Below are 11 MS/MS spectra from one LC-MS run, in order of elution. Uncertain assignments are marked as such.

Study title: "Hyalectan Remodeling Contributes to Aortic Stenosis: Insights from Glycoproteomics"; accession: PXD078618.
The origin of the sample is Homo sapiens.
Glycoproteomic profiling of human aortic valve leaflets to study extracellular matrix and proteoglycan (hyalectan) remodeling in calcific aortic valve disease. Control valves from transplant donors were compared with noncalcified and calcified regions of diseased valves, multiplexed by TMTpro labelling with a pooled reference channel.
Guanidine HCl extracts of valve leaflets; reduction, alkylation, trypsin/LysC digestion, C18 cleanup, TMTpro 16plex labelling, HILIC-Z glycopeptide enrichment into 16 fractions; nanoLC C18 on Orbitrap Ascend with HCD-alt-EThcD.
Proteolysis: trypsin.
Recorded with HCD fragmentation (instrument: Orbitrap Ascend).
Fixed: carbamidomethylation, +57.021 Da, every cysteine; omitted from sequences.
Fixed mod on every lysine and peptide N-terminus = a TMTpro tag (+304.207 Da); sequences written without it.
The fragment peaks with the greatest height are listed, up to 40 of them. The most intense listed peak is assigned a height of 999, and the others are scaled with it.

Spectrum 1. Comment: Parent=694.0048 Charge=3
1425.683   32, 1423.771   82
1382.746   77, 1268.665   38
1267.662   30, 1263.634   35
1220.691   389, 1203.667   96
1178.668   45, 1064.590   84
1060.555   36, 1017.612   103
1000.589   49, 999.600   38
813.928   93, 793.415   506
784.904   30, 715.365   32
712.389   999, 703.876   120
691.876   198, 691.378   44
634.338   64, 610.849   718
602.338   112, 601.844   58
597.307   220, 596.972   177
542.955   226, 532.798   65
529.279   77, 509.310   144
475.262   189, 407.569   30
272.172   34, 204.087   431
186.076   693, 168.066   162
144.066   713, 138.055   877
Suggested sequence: unidentified

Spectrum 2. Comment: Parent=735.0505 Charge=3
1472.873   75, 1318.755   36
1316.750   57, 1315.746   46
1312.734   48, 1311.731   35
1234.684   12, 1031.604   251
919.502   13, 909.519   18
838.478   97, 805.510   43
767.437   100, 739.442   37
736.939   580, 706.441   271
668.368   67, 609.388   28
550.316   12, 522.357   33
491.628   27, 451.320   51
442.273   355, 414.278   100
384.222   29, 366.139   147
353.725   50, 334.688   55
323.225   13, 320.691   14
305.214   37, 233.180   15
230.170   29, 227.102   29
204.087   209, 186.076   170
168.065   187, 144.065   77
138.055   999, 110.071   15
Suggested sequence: HPEVPS(O-HexNAc2Hex2)AK [fairly high]
Peak identities: 110.07: H immonium | 138.06: ox HexNAc fragment | 144.07: ox HexNAc fragment | 168.07: ox HexNAc-2H2O | 186.08: ox HexNAc-H2O | 204.09: ox HexNAc | 227.10: internal PE | 305.21: tag ion | 334.69: b3(2+) | 353.73: y4(2+) | 366.14: ox HexHexNAc | 384.22: b4(2+) | 414.28: a1 | 442.27: b1 | 451.32: y1 | 491.63: Y0(3+) | 522.36: y2 | 609.39: y3 | 668.37: b3 | 706.44: y4 | 736.94: Y0(2+) | 739.44: a4 | 767.44: b4 | 805.51: y5 | 838.48: Y1(2+) | 1031.60: y7 | 1472.87: Y0

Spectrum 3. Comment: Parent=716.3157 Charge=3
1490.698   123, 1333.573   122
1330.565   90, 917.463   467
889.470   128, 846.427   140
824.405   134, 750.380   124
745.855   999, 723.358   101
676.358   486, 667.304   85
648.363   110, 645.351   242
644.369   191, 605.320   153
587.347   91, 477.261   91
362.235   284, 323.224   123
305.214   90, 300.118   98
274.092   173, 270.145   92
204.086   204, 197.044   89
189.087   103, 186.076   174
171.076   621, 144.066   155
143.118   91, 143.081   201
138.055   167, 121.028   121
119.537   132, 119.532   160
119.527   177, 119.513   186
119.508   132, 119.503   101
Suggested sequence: unassigned

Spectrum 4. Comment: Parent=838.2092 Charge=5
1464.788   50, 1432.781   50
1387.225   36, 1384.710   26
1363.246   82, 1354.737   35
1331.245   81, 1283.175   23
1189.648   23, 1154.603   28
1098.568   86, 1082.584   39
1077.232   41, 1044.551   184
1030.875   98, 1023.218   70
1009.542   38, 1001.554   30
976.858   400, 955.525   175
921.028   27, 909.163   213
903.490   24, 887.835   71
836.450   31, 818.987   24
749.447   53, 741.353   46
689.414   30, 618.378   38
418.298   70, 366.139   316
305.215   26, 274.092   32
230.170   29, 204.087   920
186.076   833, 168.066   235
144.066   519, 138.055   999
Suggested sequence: IAEAM(ox)LQTTTRPNQTPNSK plus an N-glycan near 1461 Da; its composition is open, taking the precursor as the M+1 isotope peak [fairly high]
Peak identities: 138.06: ox HexNAc fragment | 144.07: ox HexNAc fragment | 168.07: ox HexNAc-2H2O | 186.08: ox HexNAc-H2O | 204.09: ox HexNAc | 305.22: tag ion | 366.14: ox HexHexNAc | 418.30: b1 | 618.38: b3 | 689.41: b4 | 749.45: y4 | 836.45: b5 | 909.16: Y0(3+) | 976.86: Y1(3+) | 1044.55: Y2(3+) | 1098.57: Y3(3+) | 1154.60: y18(2+) | 1189.65: y8 | 1363.25: Y0(2+) | 1464.79: Y1(2+)

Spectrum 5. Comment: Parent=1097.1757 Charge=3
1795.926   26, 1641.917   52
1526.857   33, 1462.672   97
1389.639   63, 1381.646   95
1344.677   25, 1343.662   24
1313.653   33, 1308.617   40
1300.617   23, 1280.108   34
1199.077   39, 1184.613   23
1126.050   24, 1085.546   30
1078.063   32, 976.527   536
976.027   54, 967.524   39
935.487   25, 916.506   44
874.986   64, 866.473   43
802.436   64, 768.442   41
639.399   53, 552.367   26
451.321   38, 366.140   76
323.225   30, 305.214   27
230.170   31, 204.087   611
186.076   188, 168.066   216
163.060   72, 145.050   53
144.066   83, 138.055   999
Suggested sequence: N(HexNAc2Hex7)TTFNVESTK [fairly high]
Peak identities: 138.06: ox HexNAc fragment | 144.07: ox HexNAc fragment | 168.07: ox HexNAc-2H2O | 186.08: ox HexNAc-H2O | 204.09: ox HexNAc | 305.21: tag ion | 366.14: ox HexHexNAc | 451.32: y1 | 552.37: y2 | 639.40: y3 | 768.44: y4 | 874.99: Y0(2+) | 976.53: Y1(2+) | 1078.06: Y2(2+)

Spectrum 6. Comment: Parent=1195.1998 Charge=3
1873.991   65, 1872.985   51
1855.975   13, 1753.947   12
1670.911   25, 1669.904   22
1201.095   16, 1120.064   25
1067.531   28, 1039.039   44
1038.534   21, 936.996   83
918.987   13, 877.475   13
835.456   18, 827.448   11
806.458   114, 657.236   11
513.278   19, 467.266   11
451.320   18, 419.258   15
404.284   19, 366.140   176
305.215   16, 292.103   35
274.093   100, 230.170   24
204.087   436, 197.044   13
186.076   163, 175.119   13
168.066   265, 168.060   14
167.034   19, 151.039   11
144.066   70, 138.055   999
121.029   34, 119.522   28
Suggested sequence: VN(HexNAc4Hex5NeuAc1)CSVPEEK [fairly high]
Peak identities: 138.06: ox HexNAc fragment | 144.07: ox HexNAc fragment | 168.07: ox HexNAc-2H2O | 186.08: ox HexNAc-H2O | 204.09: ox HexNAc | 274.09: ox NeuAc-H2O | 292.10: ox NeuAc | 305.22: tag ion | 366.14: ox HexHexNAc | 404.28: b1 | 451.32: y1 | 657.24: ox HexHexNAcNeuAc | 806.46: y4 | 835.46: Y0(2+) | 937.00: Y1(2+) | 1038.53: Y2(2+) | 1039.04: Y2(2+) isotope | 1669.90: Y0 | 1670.91: Y0 isotope | 1872.99: Y1 | 1873.99: Y1 isotope

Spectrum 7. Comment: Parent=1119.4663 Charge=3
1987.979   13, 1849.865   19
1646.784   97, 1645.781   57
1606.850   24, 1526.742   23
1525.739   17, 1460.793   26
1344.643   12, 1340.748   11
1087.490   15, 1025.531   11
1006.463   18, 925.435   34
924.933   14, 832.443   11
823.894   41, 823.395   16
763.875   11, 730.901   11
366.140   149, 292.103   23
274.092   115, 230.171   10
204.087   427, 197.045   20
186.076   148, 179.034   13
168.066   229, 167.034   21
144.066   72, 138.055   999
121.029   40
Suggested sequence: no confident match

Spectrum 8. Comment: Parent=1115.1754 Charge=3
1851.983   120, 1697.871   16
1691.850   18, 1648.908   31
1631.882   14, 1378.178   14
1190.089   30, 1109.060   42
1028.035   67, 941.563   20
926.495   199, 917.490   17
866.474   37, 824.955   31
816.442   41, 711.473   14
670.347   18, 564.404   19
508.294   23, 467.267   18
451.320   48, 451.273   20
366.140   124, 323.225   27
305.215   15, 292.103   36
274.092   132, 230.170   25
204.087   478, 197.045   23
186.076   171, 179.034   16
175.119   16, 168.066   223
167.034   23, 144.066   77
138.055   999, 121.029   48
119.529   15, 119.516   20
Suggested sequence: NSSDETFLK carrying about 1695 Da of N-glycan of unsettled composition [fairly high]
Peak identities: 138.06: ox HexNAc fragment | 144.07: ox HexNAc fragment | 168.07: ox HexNAc-2H2O | 186.08: ox HexNAc-H2O | 204.09: ox HexNAc | 274.09: ox NeuAc-H2O | 292.10: ox NeuAc | 305.22: tag ion | 366.14: ox HexHexNAc | 451.32: y1 | 564.40: y2 | 711.47: y3 | 824.96: Y0(2+) | 926.50: Y1(2+) | 941.56: y5 | 1028.04: Y2(2+) | 1109.06: Y3(2+) | 1190.09: Y4(2+) | 1648.91: Y0 | 1851.98: Y1

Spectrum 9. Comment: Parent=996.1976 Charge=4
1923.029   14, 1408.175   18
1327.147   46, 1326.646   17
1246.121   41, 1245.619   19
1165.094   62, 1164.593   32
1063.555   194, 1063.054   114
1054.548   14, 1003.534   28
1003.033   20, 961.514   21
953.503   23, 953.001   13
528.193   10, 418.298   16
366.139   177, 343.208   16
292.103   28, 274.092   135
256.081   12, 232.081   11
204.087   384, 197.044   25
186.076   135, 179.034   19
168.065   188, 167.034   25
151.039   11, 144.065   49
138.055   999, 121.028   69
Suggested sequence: no reliable match

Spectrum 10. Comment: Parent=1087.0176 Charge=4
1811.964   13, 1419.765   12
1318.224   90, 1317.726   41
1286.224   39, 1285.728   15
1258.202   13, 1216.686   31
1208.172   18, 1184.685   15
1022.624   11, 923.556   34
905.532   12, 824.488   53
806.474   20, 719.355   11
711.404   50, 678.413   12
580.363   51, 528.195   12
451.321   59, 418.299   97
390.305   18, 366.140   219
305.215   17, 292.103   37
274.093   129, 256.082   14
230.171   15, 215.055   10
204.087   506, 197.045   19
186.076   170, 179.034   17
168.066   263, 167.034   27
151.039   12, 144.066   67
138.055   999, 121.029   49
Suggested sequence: unassigned

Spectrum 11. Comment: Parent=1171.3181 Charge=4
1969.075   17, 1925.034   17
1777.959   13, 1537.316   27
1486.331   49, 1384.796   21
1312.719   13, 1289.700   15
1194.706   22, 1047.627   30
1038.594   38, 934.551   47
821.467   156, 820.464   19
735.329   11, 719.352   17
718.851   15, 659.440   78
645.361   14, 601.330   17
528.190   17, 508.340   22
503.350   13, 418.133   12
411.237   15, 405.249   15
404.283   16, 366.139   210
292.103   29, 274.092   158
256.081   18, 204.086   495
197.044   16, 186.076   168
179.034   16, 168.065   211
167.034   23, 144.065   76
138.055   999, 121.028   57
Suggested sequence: VVGVPYQGN(HexNAc4Hex5NeuAc1)ATALFILPSEGK [fairly high]
Peak identities: 138.06: ox HexNAc fragment | 144.07: ox HexNAc fragment | 168.07: ox HexNAc-2H2O | 186.08: ox HexNAc-H2O | 204.09: ox HexNAc | 274.09: ox NeuAc-H2O | 292.10: ox NeuAc | 366.14: ox HexHexNAc | 404.28: b1 | 411.24: y5(2+) | 503.35: b2 | 508.34: y2 | 528.19: ox Hex2HexNAc | 659.44: b4 | 821.47: y5 | 934.55: y6 | 1194.71: y8 | 1384.80: Y0(2+) | 1486.33: Y1(2+)